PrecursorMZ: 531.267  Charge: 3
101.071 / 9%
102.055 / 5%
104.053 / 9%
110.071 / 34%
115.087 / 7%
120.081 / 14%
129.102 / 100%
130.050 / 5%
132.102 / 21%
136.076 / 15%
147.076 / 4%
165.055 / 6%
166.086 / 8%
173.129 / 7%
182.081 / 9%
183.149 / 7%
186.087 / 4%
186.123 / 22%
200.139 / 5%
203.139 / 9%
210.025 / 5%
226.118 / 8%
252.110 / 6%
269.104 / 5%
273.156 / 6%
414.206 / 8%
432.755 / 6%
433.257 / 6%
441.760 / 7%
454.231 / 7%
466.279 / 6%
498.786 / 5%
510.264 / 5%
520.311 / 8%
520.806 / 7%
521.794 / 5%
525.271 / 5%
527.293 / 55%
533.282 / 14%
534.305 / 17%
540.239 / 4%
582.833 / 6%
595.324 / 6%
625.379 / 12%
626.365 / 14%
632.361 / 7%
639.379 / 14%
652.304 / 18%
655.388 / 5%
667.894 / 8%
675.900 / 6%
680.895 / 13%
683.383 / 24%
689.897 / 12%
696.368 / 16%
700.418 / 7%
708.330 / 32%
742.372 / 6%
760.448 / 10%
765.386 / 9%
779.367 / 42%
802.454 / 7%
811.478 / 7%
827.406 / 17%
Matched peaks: 102.06 is E immonium; 104.05 is M immonium; 110.07 is H immonium; 136.08 is Y immonium; 182.08 is y1; 252.11 is b2; 414.21 is y6++; 466.28 is y3; 525.27 is prec-H2O+++; 595.32 is y4; 652.30 is b6; 696.37 is y5; 765.39 is b7; 827.41 is y6
Possible peptides:
1. HNIETGIMTEKRY (confident, 99%)
Calculated monoisotopic mass: 1590.7824 Da; Share of listed intensity explained: 20%; Cleavages seen: 7 of 12; Organism: Homo sapiens; Neutral mass: 1590.779 Da; Residues the ladder does not order: H1-N2, I3-G6, K11-R12

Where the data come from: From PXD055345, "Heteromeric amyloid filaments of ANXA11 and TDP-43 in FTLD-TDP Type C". The origin of the sample is Homo sapiens. The sample: material: prefrontal cortex, sarkosyl-insoluble filament extract; clinical group: FTLD-TDP type C; extract: sarkosyl-insoluble, chymotrypsin digest; fraction: 3. Peptides were produced with chymotrypsin as the protease. The peptide ions were fragmented by HCD; the mass spectrometer was Q Exactive Plus.